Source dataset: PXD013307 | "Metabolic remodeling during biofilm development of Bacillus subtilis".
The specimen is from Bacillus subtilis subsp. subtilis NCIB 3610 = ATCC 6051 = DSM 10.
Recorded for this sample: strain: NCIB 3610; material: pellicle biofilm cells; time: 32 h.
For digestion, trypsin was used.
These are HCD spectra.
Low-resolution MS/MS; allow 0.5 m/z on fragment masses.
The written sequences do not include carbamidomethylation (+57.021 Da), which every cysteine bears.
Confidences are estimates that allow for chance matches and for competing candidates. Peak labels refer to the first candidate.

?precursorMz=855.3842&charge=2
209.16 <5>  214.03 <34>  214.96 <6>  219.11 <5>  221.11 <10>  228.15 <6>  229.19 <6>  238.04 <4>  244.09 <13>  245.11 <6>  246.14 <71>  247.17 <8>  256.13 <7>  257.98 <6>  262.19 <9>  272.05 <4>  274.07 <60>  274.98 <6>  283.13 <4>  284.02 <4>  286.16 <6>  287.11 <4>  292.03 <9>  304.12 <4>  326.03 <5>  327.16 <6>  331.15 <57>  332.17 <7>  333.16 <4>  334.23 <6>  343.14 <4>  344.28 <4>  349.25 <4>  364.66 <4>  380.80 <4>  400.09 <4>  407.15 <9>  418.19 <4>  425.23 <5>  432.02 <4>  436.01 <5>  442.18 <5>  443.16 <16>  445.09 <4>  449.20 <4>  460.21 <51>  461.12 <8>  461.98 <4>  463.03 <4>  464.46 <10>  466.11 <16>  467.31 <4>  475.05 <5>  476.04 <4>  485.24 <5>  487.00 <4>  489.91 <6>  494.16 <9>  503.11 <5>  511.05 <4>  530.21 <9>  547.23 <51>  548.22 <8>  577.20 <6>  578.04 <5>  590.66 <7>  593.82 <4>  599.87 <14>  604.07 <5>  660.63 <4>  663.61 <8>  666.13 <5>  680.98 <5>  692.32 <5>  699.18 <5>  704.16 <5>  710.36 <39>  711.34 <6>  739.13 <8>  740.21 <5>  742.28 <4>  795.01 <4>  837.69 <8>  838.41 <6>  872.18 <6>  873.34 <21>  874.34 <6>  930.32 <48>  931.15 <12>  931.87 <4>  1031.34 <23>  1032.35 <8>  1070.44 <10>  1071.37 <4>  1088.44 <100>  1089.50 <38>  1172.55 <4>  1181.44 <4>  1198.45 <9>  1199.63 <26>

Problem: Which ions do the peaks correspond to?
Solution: 1088.44 = y_10, 246.14 = a_2, 274.07 = b_2, 331.15 = b_3, 460.21 = y_4, 547.23 = y_5, 930.32 = y_8, 710.36 = y_6, 1089.50 = y_10 iso1, 1031.34 = y_9, 873.34 = y_7, 466.11 = a_4 or y_8(2+), 443.16 = y_4-NH3, 599.87 = y_11-H2O(2+), 244.09 = y_2-H2O, 931.15 = y_8 iso1, 1070.44 = y_10-H2O, 530.21 = y_5-NH3, 1198.45 = y_11-H2O, 494.16 = b_4, 262.19 = y_2, 1032.35 = y_9 iso1, 548.22 = y_5 iso1, 461.12 = y_4 iso1, 256.13 = b_2-H2O, 711.34 = y_6 iso1, 874.34 = y_7 iso1, 442.18 = y_4-H2O, 692.32 = y_6-H2O

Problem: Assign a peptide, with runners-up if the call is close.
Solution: SWGYQGTGYYSPTSR
Confidence in the match: 99%

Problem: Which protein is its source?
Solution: 1,4-alpha-glucan branching enzyme GlgB (glgB, P39118), residues 201 to 215.

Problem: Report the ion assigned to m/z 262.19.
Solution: m/z 262.19 = y_2; the last 2 residues (SR), charge 1+.

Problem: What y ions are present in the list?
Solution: y2, y4, y5, y6, y7, y8, y9 and y10.